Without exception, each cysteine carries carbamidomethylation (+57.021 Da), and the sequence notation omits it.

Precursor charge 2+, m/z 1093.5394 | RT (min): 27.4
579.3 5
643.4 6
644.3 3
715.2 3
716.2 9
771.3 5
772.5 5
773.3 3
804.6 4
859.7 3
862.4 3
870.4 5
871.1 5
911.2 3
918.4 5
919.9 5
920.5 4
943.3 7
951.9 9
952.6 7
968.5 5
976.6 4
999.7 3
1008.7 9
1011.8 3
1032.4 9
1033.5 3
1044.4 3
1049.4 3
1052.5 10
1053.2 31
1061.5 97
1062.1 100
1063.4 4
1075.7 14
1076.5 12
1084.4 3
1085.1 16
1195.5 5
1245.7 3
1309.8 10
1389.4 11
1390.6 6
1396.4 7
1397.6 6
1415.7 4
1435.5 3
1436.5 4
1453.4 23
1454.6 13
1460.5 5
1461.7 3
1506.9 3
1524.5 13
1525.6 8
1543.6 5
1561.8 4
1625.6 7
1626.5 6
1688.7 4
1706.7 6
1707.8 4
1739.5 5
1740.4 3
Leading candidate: GIIYNTAGSNYNFKYM(ox)SVK (confidence 0.99)
Modifications: oxidation on M16; Chemical formula: C99H148N24O30S; Precursor error: +5.9 ppm; Intensity explained: 30%; Cleavages seen: 14 of 18; Source protein: Oligopeptide ABC transporter, substrate binding protein (oppA, F9UN51); Observed mass: 2185.064 Da
Identified fragments: y5 643.4 | b7-H2O 715.2 | b7-NH3 716.2 | y6 771.3 | y15 2+ 870.4 | y7 918.4 | y16 2+ 951.9 | y17 2+ 1008.7 | y8 1032.4 | y8 13C 1033.5 | p-H2O 2+ 1084.4 | y9 1195.5 | y10 1309.8 | y11 1396.4 | b13 1415.7 | y12-H2O 1435.5 | y12-NH3 1436.5 | y12 1453.4 | y12 13C 1454.6 | y13 1524.5 | b14 1543.6 | y14 1625.6 | y14 13C 1626.5 | b15-H2O 1688.7 | b15 1706.7 | b15 13C 1707.8

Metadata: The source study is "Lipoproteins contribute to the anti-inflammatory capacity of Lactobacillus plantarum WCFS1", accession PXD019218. Organism of origin: Lactiplantibacillus plantarum WCFS1. Lactobacillus plantarum WCFS1 wild type and its lgt (prolipoprotein diacylglyceryl transferase) deletion mutant were compared by proteomics of culture supernatant proteins. The aim was to see how loss of lipoprotein acylation changes the secreted proteins, including release of lipoproteins. Experimental condition: strain: WCFS1; material: culture supernatant proteins; medium: chemically defined medium; extract: TCA precipitation, SDS-PAGE gel slices; genotype: lgt deletion mutant; fraction: gel slice 5. Protease: trypsin. Measured on LTQ Orbitrap (CID). Fragments were measured at unit resolution, so match them within 0.5 m/z.